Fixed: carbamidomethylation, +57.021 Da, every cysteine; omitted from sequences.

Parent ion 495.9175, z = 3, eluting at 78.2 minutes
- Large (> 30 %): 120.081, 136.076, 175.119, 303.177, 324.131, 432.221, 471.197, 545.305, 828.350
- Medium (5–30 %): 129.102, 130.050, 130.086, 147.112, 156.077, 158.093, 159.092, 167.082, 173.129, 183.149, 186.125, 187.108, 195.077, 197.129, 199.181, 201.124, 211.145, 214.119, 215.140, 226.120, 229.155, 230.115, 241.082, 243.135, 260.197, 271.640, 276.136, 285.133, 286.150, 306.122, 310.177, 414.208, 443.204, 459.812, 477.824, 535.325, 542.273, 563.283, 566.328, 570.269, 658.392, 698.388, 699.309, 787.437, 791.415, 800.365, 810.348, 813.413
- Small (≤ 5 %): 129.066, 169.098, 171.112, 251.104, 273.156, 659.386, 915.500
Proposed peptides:
- ADHFVEEILEQR (99%)
PTMs: none
Calculated mass: 1484.7260 Da
Precursor error: +3.2 ppm
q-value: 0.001
Neutral mass: 1484.731 Da
Order taken from the database: A1-H3
Annotation: y4+ at 545.305; y3+ at 432.221; y2+ at 303.177; immonium F at 120.081; b7+ at 828.350; b3+ at 324.131; y1+ at 175.119; b4+ at 471.197; b6+ at 699.309; b5+ at 570.269; int EI-CO at 215.140; y5+ at 658.392; a4+ at 443.204; y2-NH3+ at 286.150; y3-H2O+ at 414.208; y1-NH3+ at 158.093; int EI at 243.135; b3-H2O+ at 306.122; a5+ at 542.273; y6+ at 787.437; b7-H2O+ at 810.348; int HF at 285.133; y4++ at 273.156

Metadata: This one is from Sporothrix sp. Protease for the digest: trypsin. The instrument in this experiment was Orbitrap Exploris 480; ions were fragmented by HCD.